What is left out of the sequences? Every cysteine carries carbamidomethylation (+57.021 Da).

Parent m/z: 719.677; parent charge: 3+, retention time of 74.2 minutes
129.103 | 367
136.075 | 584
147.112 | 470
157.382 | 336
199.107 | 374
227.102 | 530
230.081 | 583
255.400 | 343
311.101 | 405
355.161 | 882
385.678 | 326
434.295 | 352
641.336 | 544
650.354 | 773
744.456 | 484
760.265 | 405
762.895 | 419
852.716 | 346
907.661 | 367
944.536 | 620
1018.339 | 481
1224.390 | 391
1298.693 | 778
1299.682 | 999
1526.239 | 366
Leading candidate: YM(ox)SQM(ox)SVPEQAELEK(gg)LK 90%
Theoretical neutral mass: 2156.0130 Da | Species: Homo sapiens
Fragment ions: [(147.112, "y1 +K"), (744.456, "y5"), (944.536, "y7 +AE"), (1298.693, "y10 +PEQ"), (311.101, "b2 +YM(ox)"), (760.265, "b6"), (129.103, "y1-H2O"), (641.336, "y10-NH3^2"), (355.161, "internal-PEQ"), (136.075, "immonium Y")]

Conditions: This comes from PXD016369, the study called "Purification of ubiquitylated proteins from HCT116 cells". Organism: Homo sapiens. Recorded for this sample: strain: HCT116; material: cells; health: colon carcinoma; treatment: untreated; dose: 0 M; time: 0 min; extract: di-Gly peptide enrichment of TUBE-captured ubiquitylated proteins. Enzyme used for proteolysis: trypsin. Instrument used: Q Exactive.